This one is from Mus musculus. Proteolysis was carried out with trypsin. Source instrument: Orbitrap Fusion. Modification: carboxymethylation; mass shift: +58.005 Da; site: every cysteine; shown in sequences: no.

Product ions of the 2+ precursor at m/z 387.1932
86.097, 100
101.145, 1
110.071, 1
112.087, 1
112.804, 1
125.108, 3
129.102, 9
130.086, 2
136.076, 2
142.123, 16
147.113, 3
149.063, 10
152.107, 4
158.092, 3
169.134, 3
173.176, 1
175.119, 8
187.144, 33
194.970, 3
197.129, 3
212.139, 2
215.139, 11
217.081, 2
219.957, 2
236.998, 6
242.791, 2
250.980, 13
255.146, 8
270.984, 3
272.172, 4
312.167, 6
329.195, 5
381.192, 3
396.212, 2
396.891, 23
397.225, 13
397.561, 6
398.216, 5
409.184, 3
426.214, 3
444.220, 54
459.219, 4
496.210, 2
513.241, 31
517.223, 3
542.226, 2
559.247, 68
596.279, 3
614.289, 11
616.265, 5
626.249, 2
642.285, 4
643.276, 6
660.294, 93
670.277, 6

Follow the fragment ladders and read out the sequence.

In neutral form, the 2+ precursor at m/z 387.1932 has a mass of 772.372 Da.

The y-ion series, read from the C-terminus, with a start of 19.018 (water plus a proton):
y1 175.119: +156.101 = R
y2 272.172: +97.053 = P
y3 329.195: +57.023 = G
y4 444.220: +115.025 = tentatively D
y5 559.247: +115.027 = D
y6 660.294: +101.047 = T
Beyond the last y ion, up to the whole peptide (MH+): 113.09 = L/I

Together the steps give LTD(115.025 Da)GPR, with each open stretch written as its mass. Leu and Ile weigh the same, so both are written L.

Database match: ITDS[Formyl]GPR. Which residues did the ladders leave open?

S[Formyl] weighs 115.027, for the gap of 115.025.
The whole peptide comes to 772.372 Da, against 772.372 measured.

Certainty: fairly confident, 90%
Matched peaks: {"175.119": "y1", "272.172": "y2", "329.195": "y3", "444.220": "y4", "559.247": "y5", "660.294": "y6", "215.139": "b2", "158.092": "y1-NH3", "255.146": "y2-NH3", "312.167": "y3-NH3", "426.214": "y4-H2O", "542.226": "y5-NH3", "642.285": "y6-H2O", "197.129": "b2-H2O", "187.144": "a2", "217.081": "int TD", "86.097": "immonium L/I", "112.087": "immonium R-NH3"}